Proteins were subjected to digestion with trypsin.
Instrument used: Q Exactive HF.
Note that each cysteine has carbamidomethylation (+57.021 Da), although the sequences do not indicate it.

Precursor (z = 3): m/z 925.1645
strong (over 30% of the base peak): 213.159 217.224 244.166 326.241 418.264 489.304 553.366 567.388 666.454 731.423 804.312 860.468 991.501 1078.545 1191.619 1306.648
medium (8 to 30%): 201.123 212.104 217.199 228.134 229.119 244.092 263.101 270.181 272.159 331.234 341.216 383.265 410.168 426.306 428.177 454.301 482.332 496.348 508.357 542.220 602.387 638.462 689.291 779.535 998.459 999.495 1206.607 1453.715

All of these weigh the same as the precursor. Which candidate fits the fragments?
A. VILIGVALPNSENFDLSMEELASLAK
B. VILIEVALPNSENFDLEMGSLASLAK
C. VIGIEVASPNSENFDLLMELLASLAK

Answer: A
Per candidate, the matched b and y ions number 16 for A, 6 for B and 7 for C.

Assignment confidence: almost certain, 99%
Peak assignments: 201.123: y2-NH3 | 212.104: internal PN | 213.159: b2 | 228.134: internal GVA | 229.119: internal DL | 244.092: internal EN | 263.101: internal FD | 270.181: internal IGV | 272.159: internal LAS | 326.241: b3 | 331.234: y3 | 341.216: internal IGVA | 383.265: internal LIGV | 418.264: y4 | 428.177: internal PNSE | 489.304: y5 | 496.348: b5 | 542.220: internal PNSEN | 602.387: y6 | 666.454: b7 | 689.291: internal PNSENF | 731.423: y7 | 779.535: b8 | 860.468: y8 | 991.501: y9 | 1078.545: y10 | 1191.619: y11 | 1306.648: y12 | 1453.715: y13